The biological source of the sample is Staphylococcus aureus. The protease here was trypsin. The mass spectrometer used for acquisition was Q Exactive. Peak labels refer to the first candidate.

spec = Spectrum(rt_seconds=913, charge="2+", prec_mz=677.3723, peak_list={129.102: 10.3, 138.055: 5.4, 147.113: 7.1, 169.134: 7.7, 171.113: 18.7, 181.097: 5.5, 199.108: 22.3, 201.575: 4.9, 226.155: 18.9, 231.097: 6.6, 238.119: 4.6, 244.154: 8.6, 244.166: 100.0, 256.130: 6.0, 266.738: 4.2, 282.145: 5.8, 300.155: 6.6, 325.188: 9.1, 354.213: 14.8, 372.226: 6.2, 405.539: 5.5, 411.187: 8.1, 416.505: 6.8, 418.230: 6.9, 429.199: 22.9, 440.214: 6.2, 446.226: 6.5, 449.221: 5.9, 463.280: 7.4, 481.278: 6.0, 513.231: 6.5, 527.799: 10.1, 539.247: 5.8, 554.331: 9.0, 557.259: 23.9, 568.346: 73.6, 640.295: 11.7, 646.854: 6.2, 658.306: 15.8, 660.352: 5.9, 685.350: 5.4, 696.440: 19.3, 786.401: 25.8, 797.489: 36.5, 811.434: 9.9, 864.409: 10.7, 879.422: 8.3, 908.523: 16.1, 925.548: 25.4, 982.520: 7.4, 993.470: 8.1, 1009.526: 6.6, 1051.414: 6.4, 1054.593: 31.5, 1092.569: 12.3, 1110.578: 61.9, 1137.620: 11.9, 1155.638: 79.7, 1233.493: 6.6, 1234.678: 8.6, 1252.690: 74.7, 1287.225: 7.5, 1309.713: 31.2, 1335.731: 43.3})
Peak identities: 147.113 = y(1) +K, 244.166 = y(2) +P, 372.226 = y(3) +Q, 568.346 = y(5) +PV, 696.440 = y(6) +K, 797.489 = y(7) +T, 925.548 = y(8) +Q, 463.280 = y(8)^2, 1054.593 = y(9) +E, 527.799 = y(9)^2, 1155.638 = y(10) +T, 1252.690 = y(11) +P, 199.108 = b(2) +TP, 300.155 = b(3) +T, 429.199 = b(4) +E, 557.259 = b(5) +Q, 658.306 = b(6) +T, 786.401 = b(7) +K, 982.520 = b(9) +PV, 1110.578 = b(10) +Q, 129.102 = y(1)-18, 226.155 = y(2)-18, 354.213 = y(3)-18, 908.523 = y(8)-17, 1137.620 = y(10)-18, 1234.678 = y(11)-18, 181.097 = b(2)-18, 282.145 = b(3)-18, 411.187 = b(4)-18, 539.247 = b(5)-18, 640.295 = b(6)-18, 1092.569 = b(10)-18, 171.113 = a(2), 231.097 = int TE, 325.188 = int PVQ, 685.350 = int PTEQTK
Interpretation: TPTEQTKPVQPK
Confidence: very high
Calculated monoisotopic mass: 1352.7300 Da
Matched intensity: 77%
Stretches of unproven order: P8-V9